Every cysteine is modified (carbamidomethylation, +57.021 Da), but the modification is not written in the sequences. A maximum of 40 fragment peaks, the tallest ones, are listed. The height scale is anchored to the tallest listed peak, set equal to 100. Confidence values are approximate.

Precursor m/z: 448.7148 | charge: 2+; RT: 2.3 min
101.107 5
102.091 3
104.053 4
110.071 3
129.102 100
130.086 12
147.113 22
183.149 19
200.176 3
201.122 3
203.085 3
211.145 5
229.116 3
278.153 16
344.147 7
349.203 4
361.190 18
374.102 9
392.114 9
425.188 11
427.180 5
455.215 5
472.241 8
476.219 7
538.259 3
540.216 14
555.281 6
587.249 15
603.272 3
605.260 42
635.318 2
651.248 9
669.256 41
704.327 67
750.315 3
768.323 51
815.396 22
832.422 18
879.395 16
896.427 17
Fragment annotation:
a1: 101.107
immonium M: 104.053
y1-H2O: 129.102
y1-NH3: 130.086
y1: 147.113
a2: 200.176
b2-NH3: 211.145
y2: 278.153
int(VED): 344.147
y3-CH4SO: 361.190
int(EDM(ox)-H2O): 374.102
int(EDM(ox)): 392.114
y3: 425.188
b4-NH3: 455.215
b4: 472.241
y4-CH4SO: 476.219
y4: 540.216
y5-CH4SO: 605.260
y5-H2O: 651.248
y5: 669.256
y6-CH4SO: 704.327
b6: 750.315
y6: 768.323
precursor: 896.427
Candidate: KVEDM(ox)MK, 90% or KVEDMM(ox)K, 10%
The peaks do not settle the modification site.
Modifications: oxidation on M5
Error: +0.8 ppm
Intensity explained: 79%
Bond coverage: 6 of 6
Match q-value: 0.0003
Precursor neutral mass: 895.415 Da

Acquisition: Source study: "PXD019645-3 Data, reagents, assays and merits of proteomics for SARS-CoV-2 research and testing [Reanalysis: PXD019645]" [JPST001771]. Conditions of this sample: material: cells. enzyme=trypsin. Mass spectrometer: Orbitrap Fusion Lumos.